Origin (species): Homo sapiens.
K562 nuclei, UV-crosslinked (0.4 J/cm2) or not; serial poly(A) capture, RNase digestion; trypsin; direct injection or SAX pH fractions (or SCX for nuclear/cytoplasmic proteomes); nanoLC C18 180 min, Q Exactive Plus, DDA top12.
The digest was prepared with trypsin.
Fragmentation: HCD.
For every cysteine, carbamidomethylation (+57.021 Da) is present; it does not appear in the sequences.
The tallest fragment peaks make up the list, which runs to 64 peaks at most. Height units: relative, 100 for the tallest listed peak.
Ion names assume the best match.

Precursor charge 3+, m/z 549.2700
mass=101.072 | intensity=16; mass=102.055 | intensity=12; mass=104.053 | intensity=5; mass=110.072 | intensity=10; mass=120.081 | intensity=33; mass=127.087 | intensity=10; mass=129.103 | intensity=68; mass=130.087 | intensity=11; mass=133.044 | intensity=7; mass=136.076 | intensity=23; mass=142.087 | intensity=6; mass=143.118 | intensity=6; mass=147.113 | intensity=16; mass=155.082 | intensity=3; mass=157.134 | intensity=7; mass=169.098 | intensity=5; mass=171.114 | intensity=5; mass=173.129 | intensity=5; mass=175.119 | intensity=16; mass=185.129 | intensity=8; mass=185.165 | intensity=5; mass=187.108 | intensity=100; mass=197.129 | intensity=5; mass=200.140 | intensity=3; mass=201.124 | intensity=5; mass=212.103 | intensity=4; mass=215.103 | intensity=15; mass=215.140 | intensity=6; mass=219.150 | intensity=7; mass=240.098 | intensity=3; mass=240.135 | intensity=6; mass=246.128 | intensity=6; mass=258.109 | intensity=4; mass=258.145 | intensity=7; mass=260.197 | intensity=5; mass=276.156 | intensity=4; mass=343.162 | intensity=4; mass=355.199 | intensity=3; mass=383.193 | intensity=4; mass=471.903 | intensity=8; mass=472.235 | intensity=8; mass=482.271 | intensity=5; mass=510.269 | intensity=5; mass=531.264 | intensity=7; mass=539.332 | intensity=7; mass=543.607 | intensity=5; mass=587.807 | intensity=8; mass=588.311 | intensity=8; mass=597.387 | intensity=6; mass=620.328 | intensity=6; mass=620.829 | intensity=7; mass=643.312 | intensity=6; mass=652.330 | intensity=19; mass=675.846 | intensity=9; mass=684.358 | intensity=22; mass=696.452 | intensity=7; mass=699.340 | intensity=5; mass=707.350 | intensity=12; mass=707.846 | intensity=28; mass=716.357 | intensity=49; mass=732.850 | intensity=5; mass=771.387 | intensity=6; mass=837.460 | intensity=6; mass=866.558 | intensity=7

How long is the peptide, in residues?
Its length is 13 residues.

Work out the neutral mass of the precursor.
Using (m/z − 1.00728) × 3, the mass is 1644.788 Da.

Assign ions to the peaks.
147.113 [y1 +K], 276.156 [y2 +E], 510.269 [y4 +PH], 531.264 [y8++], 587.807 [y9++ +I], 652.330 [y10++ +E], 716.357 [y11++ +Q], 215.103 [b2 +DV], 343.162 [b3 +Q], 129.103 [y1-H2O], 130.087 [y1-NH3], 258.145 [y2-H2O], 620.328 [y10-CH4SO++], 684.358 [y11-CH4SO++], 707.350 [y11-H2O++], 707.846 [y11-NH3++], 187.108 [a2], 240.098 [QE-H2O internal], 258.109 [QE internal], 101.072 [Imm-Q], 102.055 [Imm-E], 104.053 [Imm-M], 110.072 [Imm-H], 120.081 [Imm-F], 588.311 [y9++ isotope], 620.829 [y10-CH4SO++ isotope]

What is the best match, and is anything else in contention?
DVQEIFRM(+15.99)TPHEK
Posterior probability: 99%

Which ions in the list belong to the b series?
b2 and b3.

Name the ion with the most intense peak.
The ion a2 accounts for m/z 187.108: the first 2 residues (DV), charge 1+, minus CO.